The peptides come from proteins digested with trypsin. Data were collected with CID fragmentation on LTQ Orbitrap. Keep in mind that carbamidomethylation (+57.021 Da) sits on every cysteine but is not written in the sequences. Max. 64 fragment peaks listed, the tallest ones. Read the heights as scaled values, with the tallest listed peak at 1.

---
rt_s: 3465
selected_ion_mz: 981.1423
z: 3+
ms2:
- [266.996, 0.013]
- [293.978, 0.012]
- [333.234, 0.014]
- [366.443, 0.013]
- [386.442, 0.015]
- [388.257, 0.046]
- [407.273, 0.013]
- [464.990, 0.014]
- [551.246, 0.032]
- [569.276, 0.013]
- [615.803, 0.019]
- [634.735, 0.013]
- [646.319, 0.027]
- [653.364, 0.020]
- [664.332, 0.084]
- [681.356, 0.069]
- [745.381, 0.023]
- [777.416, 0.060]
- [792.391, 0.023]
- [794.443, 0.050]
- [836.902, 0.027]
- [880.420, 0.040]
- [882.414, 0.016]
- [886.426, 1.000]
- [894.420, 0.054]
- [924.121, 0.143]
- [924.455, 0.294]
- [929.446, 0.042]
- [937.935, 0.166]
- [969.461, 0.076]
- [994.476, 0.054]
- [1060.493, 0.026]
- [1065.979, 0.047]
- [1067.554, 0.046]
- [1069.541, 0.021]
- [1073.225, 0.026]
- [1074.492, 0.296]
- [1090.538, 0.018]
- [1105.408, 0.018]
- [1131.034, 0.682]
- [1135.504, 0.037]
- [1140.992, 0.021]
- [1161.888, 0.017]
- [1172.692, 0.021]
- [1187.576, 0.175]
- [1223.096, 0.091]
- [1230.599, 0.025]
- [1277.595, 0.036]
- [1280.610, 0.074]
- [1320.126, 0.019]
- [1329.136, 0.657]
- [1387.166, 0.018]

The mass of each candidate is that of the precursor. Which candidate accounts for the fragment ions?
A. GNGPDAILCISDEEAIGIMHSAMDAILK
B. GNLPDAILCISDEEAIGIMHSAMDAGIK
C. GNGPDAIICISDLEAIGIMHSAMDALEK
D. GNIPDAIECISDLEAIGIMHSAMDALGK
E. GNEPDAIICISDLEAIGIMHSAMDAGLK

Option B.

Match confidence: confident
Fragment ions:
mz,ion
388.257,y4
551.246,b6-NH3
615.803,y12++
653.364,a7
664.332,b7-NH3
681.356,b7
777.416,b8-NH3
792.391,y8
794.443,b8
836.902,y16++
886.426,y25+++
894.420,y17++
924.121,y26+++
924.455,y26+++ iso1
929.446,y9
937.935,y18++
994.476,y19++
1060.493,y10
1065.979,y20-NH3++
1067.554,b10
1074.492,y20++
1131.034,y21++
1187.576,y22++
1223.096,y23++
1230.599,y12
1277.595,b24++
1280.610,y24++
1320.126,y25-H2O++
1329.136,y25++